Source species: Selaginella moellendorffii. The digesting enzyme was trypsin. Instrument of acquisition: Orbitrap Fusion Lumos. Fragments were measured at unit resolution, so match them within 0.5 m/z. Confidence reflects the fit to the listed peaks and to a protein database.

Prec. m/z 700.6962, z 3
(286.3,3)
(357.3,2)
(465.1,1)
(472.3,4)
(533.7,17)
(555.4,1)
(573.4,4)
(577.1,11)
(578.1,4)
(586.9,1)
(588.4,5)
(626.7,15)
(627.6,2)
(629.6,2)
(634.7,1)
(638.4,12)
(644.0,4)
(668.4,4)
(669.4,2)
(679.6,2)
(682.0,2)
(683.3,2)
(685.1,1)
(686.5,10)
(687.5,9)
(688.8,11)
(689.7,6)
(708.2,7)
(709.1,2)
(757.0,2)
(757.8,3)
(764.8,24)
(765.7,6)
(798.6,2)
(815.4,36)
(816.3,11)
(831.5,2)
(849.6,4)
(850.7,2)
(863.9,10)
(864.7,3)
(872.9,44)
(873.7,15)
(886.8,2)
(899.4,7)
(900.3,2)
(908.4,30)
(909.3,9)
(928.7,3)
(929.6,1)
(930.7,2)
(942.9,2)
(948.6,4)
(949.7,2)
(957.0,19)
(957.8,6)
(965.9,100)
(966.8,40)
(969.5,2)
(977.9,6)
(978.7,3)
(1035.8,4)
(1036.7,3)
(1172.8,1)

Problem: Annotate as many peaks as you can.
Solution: y5 at 588.4; y8 +IQV at 928.7; y9++ +H at 533.7; y10++ +S at 577.1; y11++ +V at 626.7; y13++ +LY at 764.8; y15++ +DT at 872.9; y16++ +A at 908.4; y17++ +D at 965.9; y18+++ +L at 682.0; b3 +GLD at 286.3; b4 +A at 357.3; b5 +D at 472.3; b6 +T at 573.4; b7 +L at 686.5; b8 +Y at 849.6; b9 +V at 948.6; b10 +S at 1035.8; b18++ at 977.9; b7-H2O at 668.4; y17-H2O+++ or y17-NH3+++ at 638.4; y7 or y14++ at 815.4; y15-H2O++ or y15-NH3++ at 863.9; y17-H2O++ or y17-NH3++ at 957.0; b7-H2O isotope at 669.4; b8 isotope at 850.7; y8 isotope at 929.6; b9 isotope at 949.7; b10 isotope at 1036.7

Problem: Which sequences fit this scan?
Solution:
1) GLDADTLYVSHIQVNQAQK, 0.99

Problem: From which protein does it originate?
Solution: Ribosomal protein L22 (SELMODRAFT_96251, D8RL47), residues 107 to 125 (other genes whose proteins hold it: 1).

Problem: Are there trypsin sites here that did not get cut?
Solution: Missed cleavages: none.